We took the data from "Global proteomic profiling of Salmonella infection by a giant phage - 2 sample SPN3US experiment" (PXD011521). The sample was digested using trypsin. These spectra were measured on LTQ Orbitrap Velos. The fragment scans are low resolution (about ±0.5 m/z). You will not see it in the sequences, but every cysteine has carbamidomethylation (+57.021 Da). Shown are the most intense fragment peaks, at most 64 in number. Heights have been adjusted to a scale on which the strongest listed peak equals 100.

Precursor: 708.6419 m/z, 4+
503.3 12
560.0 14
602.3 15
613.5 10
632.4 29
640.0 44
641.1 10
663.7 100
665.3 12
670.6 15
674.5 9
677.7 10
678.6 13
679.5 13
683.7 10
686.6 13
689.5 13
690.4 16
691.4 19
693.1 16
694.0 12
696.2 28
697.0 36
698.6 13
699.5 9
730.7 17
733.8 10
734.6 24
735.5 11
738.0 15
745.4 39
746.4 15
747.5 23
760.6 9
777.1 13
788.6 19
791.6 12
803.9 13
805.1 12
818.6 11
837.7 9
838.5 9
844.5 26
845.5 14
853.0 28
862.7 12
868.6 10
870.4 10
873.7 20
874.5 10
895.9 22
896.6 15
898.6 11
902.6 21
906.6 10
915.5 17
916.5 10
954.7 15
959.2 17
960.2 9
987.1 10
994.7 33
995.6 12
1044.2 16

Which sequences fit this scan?
LLHSLIAELKPEM[+15.9949]SGPALAVIENLEK (near certain, 99%)

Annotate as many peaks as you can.
503.3: y4+; 632.4: y5+; 640.0: b18+++; 663.7: b19+++; 745.4: y6+; 818.6: b15++; 844.5: y7+; 845.5: y7+ isotope; 902.6: b17++; 915.5: y8+; 916.5: y8+ isotope; 959.2: b18++; 994.7: b19++; 1044.2: b20++

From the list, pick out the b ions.
b15, b17, b18, b19 and b20.